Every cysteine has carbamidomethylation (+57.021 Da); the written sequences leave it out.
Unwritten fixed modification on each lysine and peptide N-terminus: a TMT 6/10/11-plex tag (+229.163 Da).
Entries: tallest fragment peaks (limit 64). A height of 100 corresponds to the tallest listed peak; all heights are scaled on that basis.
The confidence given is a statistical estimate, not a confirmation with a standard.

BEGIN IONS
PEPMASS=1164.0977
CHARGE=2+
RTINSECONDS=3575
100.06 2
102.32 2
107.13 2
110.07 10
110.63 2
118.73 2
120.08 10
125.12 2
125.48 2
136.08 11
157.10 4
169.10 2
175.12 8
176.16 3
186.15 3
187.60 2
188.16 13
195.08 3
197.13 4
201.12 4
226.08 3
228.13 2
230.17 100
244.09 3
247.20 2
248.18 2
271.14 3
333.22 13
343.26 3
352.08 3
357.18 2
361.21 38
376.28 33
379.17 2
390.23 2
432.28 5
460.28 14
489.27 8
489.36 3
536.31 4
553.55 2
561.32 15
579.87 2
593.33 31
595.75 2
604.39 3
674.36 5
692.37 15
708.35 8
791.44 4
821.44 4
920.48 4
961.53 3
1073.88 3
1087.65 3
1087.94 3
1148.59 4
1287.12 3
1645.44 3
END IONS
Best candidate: MVTMVEIDQMVIDGCK (confident)
Calculated mass: 2326.1811 Da; Share of listed intensity explained: 67%; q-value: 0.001; Source protein: Spermine synthase (Sms, P97355); Residues: 215-230; Taxon: Mus musculus; Precursor neutral mass: 2326.181 Da; Order not shown by the fragments: I7-D8, Q9-V11
Explained peaks: int. VT (201.12) | tag ion (230.17) | int. DQ (244.09) | a1 (333.22) | int. IDQ (357.18) | b1 (361.21) | y1 (376.28) | a2 (432.28) | b2 (460.28) | y2 (536.31) | b3 (561.32) | y3 (593.33) | b4-H2O (674.36) | b4 (692.37) | y4 (708.35) | b5 (791.44) | y5 (821.44) | b6 (920.48) | b8 (1148.59)

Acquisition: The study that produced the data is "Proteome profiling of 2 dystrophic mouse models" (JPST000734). Taxonomy: Mus musculus. The sample: strain: C57BL/6 background; material: tibialis anterior muscle; health: mixed: healthy and Duchenne muscular dystrophy models; time: 16 weeks of age; multiplexed genotypes: wild type, mdx, mdx52 (3 mice each); fraction: IEF fraction 21. Peptides were generated by digestion with trypsin. Measured on Q Exactive (HCD).